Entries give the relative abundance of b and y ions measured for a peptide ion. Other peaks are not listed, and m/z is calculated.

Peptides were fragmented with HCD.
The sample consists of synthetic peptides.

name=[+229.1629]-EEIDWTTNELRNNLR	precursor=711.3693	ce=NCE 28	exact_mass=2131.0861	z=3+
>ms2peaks
1. 979.49[13.3] (b14^2+)
2. 716.37[60.0] (b4)
3. 708.87[100.0] (y11^2+)
4. 488.26[6.7] (b2)
5. 393.24[26.7] (y6^2+)
6. 359.21[6.7] (b1)
7. 175.12[26.7] (y1)
//

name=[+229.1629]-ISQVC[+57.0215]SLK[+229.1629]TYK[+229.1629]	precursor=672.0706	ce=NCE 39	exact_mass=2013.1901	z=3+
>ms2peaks
1. 1357.79[8.0] (y7)
2. 1197.76[7.0] (y6)
3. 1110.73[6.0] (y5)
4. 1017.56[11.0] (b7)
5. 997.64[12.0] (y4)
6. 904.48[24.0] (b6)
7. 836.48[100.0] (y10^2+)
8. 819.97[12.0] (b10^2+)
9. 817.44[22.0] (b5)
10. 792.96[18.0] (y9^2+)
11. 738.44[20.0] (b9^2+)
12. 728.93[26.0] (y8^2+)
13. 687.91[43.0] (b8^2+)
14. 679.40[40.0] (y7^2+)
15. 657.41[56.0] (b4)
16. 640.39[79.0] (y3)
17. 599.38[27.0] (y6^2+)
18. 558.34[78.0] (b3)
19. 555.87[21.0] (y5^2+)
20. 539.34[56.0] (y2)
21. 499.33[30.0] (y4^2+)
22. 430.29[38.0] (b2)
23. 376.28[73.0] (y1)
24. 343.25[93.0] (b1)
//

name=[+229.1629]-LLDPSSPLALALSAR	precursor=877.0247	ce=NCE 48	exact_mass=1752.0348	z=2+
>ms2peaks
1. 1182.68[52.0] (y12)
2. 1123.66[3.0] (b9)
3. 1085.63[3.0] (y11)
4. 1052.62[2.0] (b8)
5. 998.60[4.0] (y10)
6. 939.53[1.0] (b7)
7. 911.57[11.0] (y9)
8. 842.48[20.0] (b6)
9. 755.45[6.0] (b5)
10. 701.43[5.0] (y7)
11. 668.42[2.0] (b4)
12. 630.39[6.0] (y6)
13. 571.37[100.0] (b3)
14. 517.31[8.0] (y5)
15. 456.34[28.0] (b2)
16. 446.27[8.0] (y4)
17. 343.25[89.0] (b1)
18. 333.19[9.0] (y3)
19. 246.16[10.0] (y2)
20. 175.12[53.0] (y1)
//

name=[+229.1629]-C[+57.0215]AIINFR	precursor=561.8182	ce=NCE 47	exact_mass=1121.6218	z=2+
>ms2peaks
1. 801.45[7.0] (b5)
2. 733.44[9.0] (y6)
3. 687.41[14.0] (b4)
4. 662.40[4.0] (y5)
5. 574.32[62.0] (b3)
6. 549.31[8.0] (y4)
7. 461.24[100.0] (b2)
8. 436.23[7.0] (y3)
9. 390.20[60.0] (b1)
10. 322.19[13.0] (y2)
11. 175.12[51.0] (y1)
//

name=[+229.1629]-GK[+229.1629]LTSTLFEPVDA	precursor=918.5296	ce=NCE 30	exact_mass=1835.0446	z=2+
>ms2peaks
1. 1435.86[25.0] (b9)
2. 1306.81[10.0] (b8)
3. 1159.75[8.0] (b7)
4. 1046.66[4.0] (b6)
5. 945.61[2.0] (b5)
6. 874.01[21.0] (b12^2+)
7. 858.58[2.0] (b4)
8. 816.49[14.0] (b11^2+)
9. 766.96[20.0] (b10^2+)
10. 757.53[1.0] (b3)
11. 718.43[100.0] (b9^2+)
12. 653.91[30.0] (b8^2+)
13. 644.45[1.0] (b2)
14. 580.38[23.0] (b7^2+)
15. 530.25[3.0] (y5)
16. 523.83[9.0] (b6^2+)
17. 401.20[33.0] (y4)
18. 304.15[2.0] (y3)
19. 205.08[2.0] (y2)
//

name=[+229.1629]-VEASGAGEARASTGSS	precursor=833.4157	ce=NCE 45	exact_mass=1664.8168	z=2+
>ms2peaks
1. 1337.59[11.0] (y15)
2. 1208.55[15.0] (y14)
3. 1137.51[11.0] (y13)
4. 1050.48[12.0] (y12)
5. 1001.51[10.0] (b9)
6. 993.46[4.0] (y11)
7. 930.47[35.0] (b8)
8. 922.42[6.0] (y10)
9. 865.40[4.0] (y9)
10. 801.43[45.0] (b7)
11. 744.41[41.0] (b6)
12. 736.36[54.0] (y8)
13. 673.37[51.0] (b5)
14. 665.32[10.0] (y7)
15. 616.35[30.0] (b4)
16. 579.31[11.0] (b10^2+)
17. 529.32[36.0] (b3)
18. 458.28[100.0] (b2)
19. 329.24[74.0] (b1)
20. 193.08[6.0] (y2)
21. 106.05[4.0] (y1)
//